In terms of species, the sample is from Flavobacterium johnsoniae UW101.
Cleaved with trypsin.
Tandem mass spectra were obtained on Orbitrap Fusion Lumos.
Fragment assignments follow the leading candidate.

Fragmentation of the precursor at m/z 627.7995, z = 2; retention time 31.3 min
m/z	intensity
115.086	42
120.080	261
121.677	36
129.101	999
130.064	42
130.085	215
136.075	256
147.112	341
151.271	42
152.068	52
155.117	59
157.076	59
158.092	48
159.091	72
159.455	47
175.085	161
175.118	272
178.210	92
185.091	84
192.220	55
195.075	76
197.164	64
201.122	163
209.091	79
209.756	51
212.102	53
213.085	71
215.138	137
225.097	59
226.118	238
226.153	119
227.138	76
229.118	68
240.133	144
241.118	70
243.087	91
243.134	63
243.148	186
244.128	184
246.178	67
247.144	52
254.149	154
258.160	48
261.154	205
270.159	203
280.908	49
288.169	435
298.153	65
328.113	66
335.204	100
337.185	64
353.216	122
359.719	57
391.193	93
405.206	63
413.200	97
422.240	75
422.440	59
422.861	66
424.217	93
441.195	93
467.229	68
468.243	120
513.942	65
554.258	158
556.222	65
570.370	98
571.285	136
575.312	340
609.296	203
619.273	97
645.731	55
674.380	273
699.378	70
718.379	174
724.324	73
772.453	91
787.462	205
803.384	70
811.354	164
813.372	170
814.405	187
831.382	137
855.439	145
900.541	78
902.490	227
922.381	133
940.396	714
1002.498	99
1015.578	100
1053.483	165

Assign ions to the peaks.
* 120.080 = F immonium
* 129.101 = y1-H2O
* 130.085 = y1-NH3
* 136.075 = Y immonium
* 147.112 = y1
* 185.091 = a2
* 195.075 = b2-H2O
* 213.085 = b2
* 244.128 = y2-NH3
* 261.154 = y2
* 328.113 = b3
* 391.193 = internal DKF
* 413.200 = a4
* 424.217 = y3
* 441.195 = b4
* 554.258 = y4-NH3
* 556.222 = b5
* 571.285 = y4
* 699.378 = y5
* 803.384 = a7
* 813.372 = b7-H2O
* 814.405 = y6
* 831.382 = b7

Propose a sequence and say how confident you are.
(pyro)-QTDLDKFYNK
P(correct): 99%